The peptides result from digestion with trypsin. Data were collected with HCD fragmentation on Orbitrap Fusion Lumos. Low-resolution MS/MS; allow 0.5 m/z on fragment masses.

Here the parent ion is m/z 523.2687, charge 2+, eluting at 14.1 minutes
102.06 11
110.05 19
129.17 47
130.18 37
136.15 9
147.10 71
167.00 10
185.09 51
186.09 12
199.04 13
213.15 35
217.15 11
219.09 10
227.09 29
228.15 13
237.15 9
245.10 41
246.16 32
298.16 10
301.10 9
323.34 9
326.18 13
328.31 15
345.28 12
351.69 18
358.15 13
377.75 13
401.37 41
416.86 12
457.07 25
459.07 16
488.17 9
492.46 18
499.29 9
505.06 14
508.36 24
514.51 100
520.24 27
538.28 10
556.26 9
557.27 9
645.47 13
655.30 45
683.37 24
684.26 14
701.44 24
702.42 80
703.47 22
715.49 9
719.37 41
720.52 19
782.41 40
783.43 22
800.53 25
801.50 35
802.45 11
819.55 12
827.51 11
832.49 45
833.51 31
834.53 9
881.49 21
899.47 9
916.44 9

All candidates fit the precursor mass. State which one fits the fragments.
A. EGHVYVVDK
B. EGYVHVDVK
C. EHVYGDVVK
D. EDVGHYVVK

Select D (EDVGHYVVK).

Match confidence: secure
Assignments: a1 = 102.06, Imm-H = 110.05, y1-18 = 129.17, Imm-Y = 136.15, y1 = 147.10, a2 = 217.15, b2-18 = 227.09, b2 = 245.10, y5^2+ = 323.34, b3-18 = 326.18, y3-17 = 328.31, y3 = 345.28, y7^2+ or b4 = 401.37, y8^2+ = 459.07, y4 = 508.36, parent-18^2+ = 514.51, b5-18 = 520.24, b5 = 538.28, y5 = 645.47, b6-18 = 683.37, b6 = 701.44, y6 = 702.42, y6 isotope = 703.47, b7-18 = 782.41, b7-18 isotope = 783.43, b7 = 800.53, y7 = 801.50, y7 isotope = 802.45, b8-18 = 881.49, b8 = 899.47, y8 = 916.44